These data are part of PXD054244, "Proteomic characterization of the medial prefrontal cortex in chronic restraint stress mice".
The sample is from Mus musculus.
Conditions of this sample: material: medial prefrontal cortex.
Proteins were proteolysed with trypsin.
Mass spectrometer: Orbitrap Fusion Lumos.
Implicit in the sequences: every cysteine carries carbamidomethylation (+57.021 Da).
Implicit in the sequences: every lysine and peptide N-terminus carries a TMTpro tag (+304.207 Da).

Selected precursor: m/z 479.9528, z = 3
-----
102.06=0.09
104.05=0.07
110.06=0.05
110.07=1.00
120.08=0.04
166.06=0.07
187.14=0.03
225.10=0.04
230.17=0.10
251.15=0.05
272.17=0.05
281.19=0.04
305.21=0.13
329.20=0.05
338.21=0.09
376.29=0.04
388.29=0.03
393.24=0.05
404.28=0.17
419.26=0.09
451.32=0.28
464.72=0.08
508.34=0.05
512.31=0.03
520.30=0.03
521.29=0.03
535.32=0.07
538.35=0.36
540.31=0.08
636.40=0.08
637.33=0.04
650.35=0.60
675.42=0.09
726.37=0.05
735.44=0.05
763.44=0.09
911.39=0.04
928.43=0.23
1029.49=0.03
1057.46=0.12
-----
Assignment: VMDIHSK
Estimated confidence: near certain, 99%
Precursor mass error: +4.1 ppm; Intensity explained: 68%; Bonds covered: 6 of 6; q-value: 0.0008; Stretches of unproven order: none
Identified fragments:
-----
102.06=0.09 ?
104.05=0.07 Imm-M
110.06=0.05 ?
110.07=1.00 Imm-H
120.08=0.04 ?
166.06=0.07 ?
187.14=0.03 ?
225.10=0.04 int. HS
230.17=0.10 ?
251.15=0.05 int. IH
272.17=0.05 ?
281.19=0.04 ?
305.21=0.13 tag ion
329.20=0.05 y3-H2O^2+
338.21=0.09 y3^2+
376.29=0.04 a1
388.29=0.03 ?
393.24=0.05 ?
404.28=0.17 b1
419.26=0.09 ?
451.32=0.28 y1
464.72=0.08 ?
508.34=0.05 ?
512.31=0.03 ?
520.30=0.03 ?
521.29=0.03 ?
535.32=0.07 b2
538.35=0.36 y2
540.31=0.08 ?
636.40=0.08 ?
637.33=0.04 ?
650.35=0.60 b3
675.42=0.09 y3
726.37=0.05 ?
735.44=0.05 a4
763.44=0.09 b4
911.39=0.04 ?
928.43=0.23 ?
1029.49=0.03 ?
1057.46=0.12 ?
-----